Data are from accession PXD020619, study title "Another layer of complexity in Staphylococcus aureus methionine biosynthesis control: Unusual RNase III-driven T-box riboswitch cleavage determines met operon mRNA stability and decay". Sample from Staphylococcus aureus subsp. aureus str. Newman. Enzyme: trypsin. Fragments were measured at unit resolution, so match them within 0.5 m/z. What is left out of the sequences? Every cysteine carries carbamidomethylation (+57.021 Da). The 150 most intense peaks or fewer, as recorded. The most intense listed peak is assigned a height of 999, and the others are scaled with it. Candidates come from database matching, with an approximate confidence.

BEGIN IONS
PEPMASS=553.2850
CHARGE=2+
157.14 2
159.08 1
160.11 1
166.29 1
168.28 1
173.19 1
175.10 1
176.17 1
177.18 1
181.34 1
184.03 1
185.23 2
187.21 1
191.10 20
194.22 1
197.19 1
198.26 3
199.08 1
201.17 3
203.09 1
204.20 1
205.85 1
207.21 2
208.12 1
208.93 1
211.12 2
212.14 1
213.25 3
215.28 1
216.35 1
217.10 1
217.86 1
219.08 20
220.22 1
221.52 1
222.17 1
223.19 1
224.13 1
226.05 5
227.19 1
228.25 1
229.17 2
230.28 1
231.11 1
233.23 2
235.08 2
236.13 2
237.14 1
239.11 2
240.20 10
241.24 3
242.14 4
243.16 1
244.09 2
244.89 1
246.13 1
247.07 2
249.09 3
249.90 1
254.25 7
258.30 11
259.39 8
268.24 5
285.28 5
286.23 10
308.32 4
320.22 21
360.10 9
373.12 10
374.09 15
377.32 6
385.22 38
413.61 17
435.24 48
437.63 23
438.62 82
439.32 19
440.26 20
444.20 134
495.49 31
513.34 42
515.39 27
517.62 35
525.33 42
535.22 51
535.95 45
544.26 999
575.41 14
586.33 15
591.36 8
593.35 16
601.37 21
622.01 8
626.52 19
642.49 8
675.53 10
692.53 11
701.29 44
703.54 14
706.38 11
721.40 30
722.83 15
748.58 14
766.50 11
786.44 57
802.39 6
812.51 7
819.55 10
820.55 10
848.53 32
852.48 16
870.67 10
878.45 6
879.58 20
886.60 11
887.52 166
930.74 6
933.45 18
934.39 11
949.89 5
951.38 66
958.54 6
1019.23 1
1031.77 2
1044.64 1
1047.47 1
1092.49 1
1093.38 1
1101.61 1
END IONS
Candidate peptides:
- AFTCIQMVK[+8.0142] | 50%
- AFTCLQMVK[+8.0142] | 50%
The I/L forms fit the peaks equally well.
Interpreted peaks (best match): 191.10 a2; 219.08 b2; 320.22 b3; 385.22 y3; 435.24 y7-H2O^2+; 444.20 y7^2+; 513.34 y4; 544.26 precursor-H2O^2+; 721.40 b6; 786.44 y6; 887.52 y7; 951.38 b8